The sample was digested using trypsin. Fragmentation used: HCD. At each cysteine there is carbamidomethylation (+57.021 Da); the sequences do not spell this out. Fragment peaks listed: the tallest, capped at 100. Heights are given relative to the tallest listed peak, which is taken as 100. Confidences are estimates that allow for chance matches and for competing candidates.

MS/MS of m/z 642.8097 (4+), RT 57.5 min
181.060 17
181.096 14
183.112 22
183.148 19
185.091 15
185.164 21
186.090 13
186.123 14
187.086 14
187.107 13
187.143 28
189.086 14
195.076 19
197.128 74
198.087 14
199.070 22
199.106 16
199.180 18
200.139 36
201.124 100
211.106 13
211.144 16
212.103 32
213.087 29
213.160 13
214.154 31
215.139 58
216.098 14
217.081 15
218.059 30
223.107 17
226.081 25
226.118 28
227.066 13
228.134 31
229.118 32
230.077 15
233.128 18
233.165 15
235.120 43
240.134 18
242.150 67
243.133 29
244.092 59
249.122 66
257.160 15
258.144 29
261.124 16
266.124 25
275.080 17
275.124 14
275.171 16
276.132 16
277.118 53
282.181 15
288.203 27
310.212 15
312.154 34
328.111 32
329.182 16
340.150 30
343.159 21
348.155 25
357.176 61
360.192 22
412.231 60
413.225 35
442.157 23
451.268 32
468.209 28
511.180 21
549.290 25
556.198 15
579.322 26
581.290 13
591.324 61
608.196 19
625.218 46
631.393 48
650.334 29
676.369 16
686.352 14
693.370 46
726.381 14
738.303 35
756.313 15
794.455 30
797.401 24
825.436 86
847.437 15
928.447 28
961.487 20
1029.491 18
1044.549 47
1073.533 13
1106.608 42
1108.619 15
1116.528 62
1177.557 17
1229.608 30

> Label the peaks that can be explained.
y9 (1116.528) | y3 (412.231) | b7-H2O (625.218) | b8-H2O (738.303) | b2 (212.103) | y10 (1229.608) | y2-NH3 (258.144) | y5 (650.334) | y7 (928.447) | y4 (549.290) | y6 (797.401) | b4 (442.157) | b2-NH3 (195.076) | y8 (1029.491) | y2 (275.171) | y2-H2O (257.160) | b8 (756.313) | b6 (556.198)

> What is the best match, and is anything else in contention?
1. NPDDGGSIVQDLQISTMFTHHQK (prob. 99%)